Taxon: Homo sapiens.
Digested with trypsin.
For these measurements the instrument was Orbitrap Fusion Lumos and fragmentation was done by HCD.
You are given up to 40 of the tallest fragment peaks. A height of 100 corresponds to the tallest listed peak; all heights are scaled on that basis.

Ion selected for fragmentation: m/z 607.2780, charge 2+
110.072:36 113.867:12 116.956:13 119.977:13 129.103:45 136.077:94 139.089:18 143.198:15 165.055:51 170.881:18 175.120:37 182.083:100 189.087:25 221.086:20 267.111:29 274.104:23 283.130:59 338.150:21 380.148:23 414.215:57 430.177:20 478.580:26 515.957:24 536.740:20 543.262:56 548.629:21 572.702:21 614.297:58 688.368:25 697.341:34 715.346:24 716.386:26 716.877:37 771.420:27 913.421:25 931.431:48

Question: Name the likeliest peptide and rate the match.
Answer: LYHEATTDTY
Reliability: confident, 99%
Close rivals: none found

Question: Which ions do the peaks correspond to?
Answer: 110.07: imm. H | 136.08: imm. Y | 182.08: y1 | 267.11: HE internal | 283.13: y2 | 338.15: HEA internal | 380.15: y3-H2O | 414.22: b3 | 430.18: YHE internal | 543.26: b4 | 614.30: b5 | 697.34: b6-H2O | 715.35: b6 | 913.42: b8-H2O | 931.43: b8

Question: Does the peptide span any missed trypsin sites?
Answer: None present.

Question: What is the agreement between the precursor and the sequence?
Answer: The m/z should be 607.2722 in theory, so the error is +9.5 ppm.